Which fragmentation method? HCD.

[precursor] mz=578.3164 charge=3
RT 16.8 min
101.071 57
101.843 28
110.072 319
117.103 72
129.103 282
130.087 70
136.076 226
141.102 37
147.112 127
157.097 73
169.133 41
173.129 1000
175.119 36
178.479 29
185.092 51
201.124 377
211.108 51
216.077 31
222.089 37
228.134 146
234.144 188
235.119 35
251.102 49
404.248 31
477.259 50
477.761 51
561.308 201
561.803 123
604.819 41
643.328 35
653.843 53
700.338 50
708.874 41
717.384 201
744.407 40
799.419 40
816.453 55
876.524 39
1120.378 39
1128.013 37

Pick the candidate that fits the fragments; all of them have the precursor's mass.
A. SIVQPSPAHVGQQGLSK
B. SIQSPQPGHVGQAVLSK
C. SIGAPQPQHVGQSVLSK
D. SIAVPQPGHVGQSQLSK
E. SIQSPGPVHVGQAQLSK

Final answer: A, SIVQPSPAHVGQQGLSK.

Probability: 99%
Fragment assignments: y1 at 147.112 | y2 at 234.144 | y4 at 404.248 | y7 at 717.384 | y8 at 816.453 | y9^2 at 477.259 | y11^2 at 561.308 | y12^2 at 604.819 | b2 at 201.124 | y1-H2O at 129.103 | y1-NH3 at 130.087 | y8-NH3 at 799.419 | a2 at 173.129 | VG internal at 157.097 | PS internal at 185.092 | VQ internal at 228.134 | imm. Q at 101.071 | imm. H at 110.072 | y9^2 M+1 at 477.761